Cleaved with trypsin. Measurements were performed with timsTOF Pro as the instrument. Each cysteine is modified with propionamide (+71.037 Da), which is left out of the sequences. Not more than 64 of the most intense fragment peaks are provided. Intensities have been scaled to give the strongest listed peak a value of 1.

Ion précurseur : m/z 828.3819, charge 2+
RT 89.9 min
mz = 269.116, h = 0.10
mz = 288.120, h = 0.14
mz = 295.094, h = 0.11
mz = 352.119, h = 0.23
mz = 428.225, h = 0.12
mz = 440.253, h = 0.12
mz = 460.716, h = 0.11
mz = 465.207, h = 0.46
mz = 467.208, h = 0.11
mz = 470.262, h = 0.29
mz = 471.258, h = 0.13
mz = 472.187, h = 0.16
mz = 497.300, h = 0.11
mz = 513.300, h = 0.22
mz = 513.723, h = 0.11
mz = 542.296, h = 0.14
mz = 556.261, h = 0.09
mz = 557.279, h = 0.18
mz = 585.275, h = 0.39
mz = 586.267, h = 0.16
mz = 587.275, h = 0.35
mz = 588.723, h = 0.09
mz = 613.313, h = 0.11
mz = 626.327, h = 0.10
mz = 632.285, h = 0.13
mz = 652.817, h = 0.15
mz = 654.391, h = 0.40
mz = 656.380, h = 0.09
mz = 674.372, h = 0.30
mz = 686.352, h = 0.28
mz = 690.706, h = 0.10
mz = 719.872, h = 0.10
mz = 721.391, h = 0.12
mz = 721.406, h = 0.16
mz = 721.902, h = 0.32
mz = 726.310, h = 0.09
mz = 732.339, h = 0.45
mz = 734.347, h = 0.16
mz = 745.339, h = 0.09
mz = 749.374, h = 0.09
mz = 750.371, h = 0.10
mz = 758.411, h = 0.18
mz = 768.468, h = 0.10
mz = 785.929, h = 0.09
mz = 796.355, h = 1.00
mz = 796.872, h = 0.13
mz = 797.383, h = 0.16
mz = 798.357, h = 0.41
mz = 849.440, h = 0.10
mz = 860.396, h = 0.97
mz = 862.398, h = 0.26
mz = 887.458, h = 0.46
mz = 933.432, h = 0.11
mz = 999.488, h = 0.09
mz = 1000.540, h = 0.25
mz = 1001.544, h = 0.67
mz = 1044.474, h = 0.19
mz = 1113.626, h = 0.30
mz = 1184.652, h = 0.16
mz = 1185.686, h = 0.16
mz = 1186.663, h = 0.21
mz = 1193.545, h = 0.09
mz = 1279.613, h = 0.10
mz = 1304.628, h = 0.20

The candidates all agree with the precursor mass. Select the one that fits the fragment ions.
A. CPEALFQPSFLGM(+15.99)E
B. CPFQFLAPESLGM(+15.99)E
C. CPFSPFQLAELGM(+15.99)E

Answer: A

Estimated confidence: 99%
What each peak is:
- y7, 796.355
- b7, 860.396
- y4, 465.207
- b6, 732.339
- b5, 585.275
- internal PEALFQ, 686.352
- y3, 352.119
- b11, 1304.628
- b9, 1044.474
- a5, 557.279
- b4, 472.187
- y3-CH4SO, 288.120
- y2, 295.094